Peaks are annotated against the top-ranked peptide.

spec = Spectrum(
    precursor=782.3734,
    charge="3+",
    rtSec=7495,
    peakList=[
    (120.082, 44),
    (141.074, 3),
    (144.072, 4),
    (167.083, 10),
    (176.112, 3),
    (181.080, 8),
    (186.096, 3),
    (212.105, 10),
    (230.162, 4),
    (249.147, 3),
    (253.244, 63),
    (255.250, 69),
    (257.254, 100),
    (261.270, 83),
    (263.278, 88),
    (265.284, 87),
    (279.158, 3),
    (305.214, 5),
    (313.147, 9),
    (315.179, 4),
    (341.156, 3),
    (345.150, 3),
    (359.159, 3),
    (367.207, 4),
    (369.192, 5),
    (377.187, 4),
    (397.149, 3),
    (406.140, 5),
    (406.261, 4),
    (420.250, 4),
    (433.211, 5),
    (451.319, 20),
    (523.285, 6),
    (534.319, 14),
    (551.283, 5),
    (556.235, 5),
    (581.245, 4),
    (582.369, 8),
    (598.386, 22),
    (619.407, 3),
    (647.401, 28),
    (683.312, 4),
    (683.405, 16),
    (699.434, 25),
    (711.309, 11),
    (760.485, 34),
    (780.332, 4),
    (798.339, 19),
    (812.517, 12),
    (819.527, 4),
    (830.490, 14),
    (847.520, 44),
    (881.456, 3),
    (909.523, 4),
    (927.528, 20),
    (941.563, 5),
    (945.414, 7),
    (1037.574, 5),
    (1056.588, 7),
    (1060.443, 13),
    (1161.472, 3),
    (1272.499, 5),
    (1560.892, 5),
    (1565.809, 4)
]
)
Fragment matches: y1 +K[+304.2071] = 451.319 | y2 +M = 582.369 | y3 +T = 683.405 | y4 +F = 830.490 | y5 +P = 927.528 | b2 +[+304.2071]-DM = 551.283 | b3 +C[+57.0215] = 711.309 | b4 +S = 798.339 | b5 +F = 945.414 | b6 +D = 1060.443 | b7 +T = 1161.472 | y5-H2O = 909.523 | y6-H2O = 1037.574 | b4-H2O = 780.332 | b8-H2O = 1272.499 | a2 = 523.285 | a3 = 683.312 | Imm-F = 120.082 | cleaved tag = 305.214
First choice: [+304.2071]-DMC[+57.0215]SFDTEQPFTMK[+304.2071] [99%]
PTMs: a TMTpro tag on the N-terminus, carbamidomethylation on C3 and a TMTpro tag on K14
Mass error: -2.2 ppm
Share of listed intensity explained: 21%
Bonds covered: 11 of 13
Probable co-eluting peptide: [+304.2071]-TQILSPNTQDELTFK[+304.2071] [z=3] - b2 = 534.319 | y2 = 598.386 | b3 = 647.401 | y3 = 699.434 | b4 = 760.485 | y4 = 812.517 | b5 = 847.520 | y5 = 941.563 | y6 = 1056.588

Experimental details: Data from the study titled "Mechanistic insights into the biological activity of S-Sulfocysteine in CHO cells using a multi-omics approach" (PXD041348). Sample: Cricetulus griseus. Sample conditions: run type: fraction series; strain: CHO-K1 GS; material: cells; extract: tryptic peptides, high pH reversed-phase fraction; fraction: fraction 3. Enzyme used for proteolysis: trypsin. MS instrument: timsTOF Pro.